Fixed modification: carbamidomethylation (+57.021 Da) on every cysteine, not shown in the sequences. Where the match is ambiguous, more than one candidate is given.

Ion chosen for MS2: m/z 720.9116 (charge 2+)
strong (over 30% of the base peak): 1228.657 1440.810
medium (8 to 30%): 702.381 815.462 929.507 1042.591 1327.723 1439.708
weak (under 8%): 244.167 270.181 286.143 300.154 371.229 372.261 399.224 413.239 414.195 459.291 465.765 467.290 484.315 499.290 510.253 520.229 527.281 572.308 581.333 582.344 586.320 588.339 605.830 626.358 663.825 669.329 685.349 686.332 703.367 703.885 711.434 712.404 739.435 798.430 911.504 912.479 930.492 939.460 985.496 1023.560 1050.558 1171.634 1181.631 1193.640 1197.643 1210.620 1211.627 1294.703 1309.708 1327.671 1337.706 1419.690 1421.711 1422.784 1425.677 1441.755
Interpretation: LVGELNINESKPK
Est. probability: 99%
Modifications: none | Calculated monoisotopic mass: 1439.7984 Da | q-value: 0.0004 | Observed mass: 1439.809 Da | Cleavage: one end was not made by the enzyme | Order not fixed by the main ion series: none
Ions assigned:
* 244.167 = y2
* 372.261 = y3
* 459.291 = y4
* 588.339 = y5
* 702.381 = y6
* 815.462 = y7
* 929.507 = y8
* 1042.591 = y9
* 1171.634 = y10
* 586.320 = y10^2
* 1228.657 = y11
* 1327.723 = y12
* 270.181 = b3
* 399.224 = b4
* 626.358 = b6
* 739.435 = b7
* 1197.643 = b11
* 1294.703 = b12
* 685.349 = y6-17
* 798.430 = y7-17
* 911.504 = y8-18
* 912.479 = y8-17
* 1211.627 = y11-17
* 605.830 = y11-18^2
* 1309.708 = y12-18
* 371.229 = a4
* 712.404 = precursor-17^2
* 1440.810 = precursor
* 286.143 = int(VGE)
* 300.154 = int(GEL)

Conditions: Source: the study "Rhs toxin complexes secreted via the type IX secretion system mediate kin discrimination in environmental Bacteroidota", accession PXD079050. This one is from Chryseobacterium nematophagum. Overnight culture supernatants were filtered and proteins precipitated with TCA, then digested with trypsin by FASP. Peptides were run by nanoLC on a C18 Aurora column coupled to a timsTOF HT in DDA-PASEF mode. Sample details: material: culture supernatant (secreted proteins); genotype: wild type; time: overnight culture; extract: TCA precipitation. Digested with trypsin. Source instrument: timsTOF HT.